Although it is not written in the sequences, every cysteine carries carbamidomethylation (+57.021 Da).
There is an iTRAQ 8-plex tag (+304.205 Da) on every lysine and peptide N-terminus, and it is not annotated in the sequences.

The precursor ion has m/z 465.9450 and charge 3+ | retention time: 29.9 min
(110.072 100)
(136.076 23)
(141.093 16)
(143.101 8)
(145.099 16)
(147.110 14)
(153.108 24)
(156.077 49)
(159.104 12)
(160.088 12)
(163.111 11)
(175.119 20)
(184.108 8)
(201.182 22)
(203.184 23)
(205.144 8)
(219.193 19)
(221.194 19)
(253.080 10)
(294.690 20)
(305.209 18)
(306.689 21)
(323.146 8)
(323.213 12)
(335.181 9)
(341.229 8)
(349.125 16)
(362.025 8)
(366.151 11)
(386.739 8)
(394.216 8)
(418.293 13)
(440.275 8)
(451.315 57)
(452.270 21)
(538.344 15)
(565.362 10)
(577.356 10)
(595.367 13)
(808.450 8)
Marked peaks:
451.315 y1
294.690 y2^2+
565.362 b2
808.450 b5
110.072 immonium H
Suggested sequence: FLADGHK
Match probability: 90%
Chemical formula: C50[13C]14H102N16[15N]2O16 | Precursor mass error: +0.0 ppm | Explained intensity: 27% | Protein's organism: Penaeus vannamei

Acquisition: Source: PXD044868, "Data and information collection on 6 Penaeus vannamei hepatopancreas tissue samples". The specimen is from Penaeus vannamei. The sample: material: hepatopancreas; treatment: white spot syndrome virus infection; time: 12 h post infection. Protease: trypsin. MS instrument: Q Exactive HF.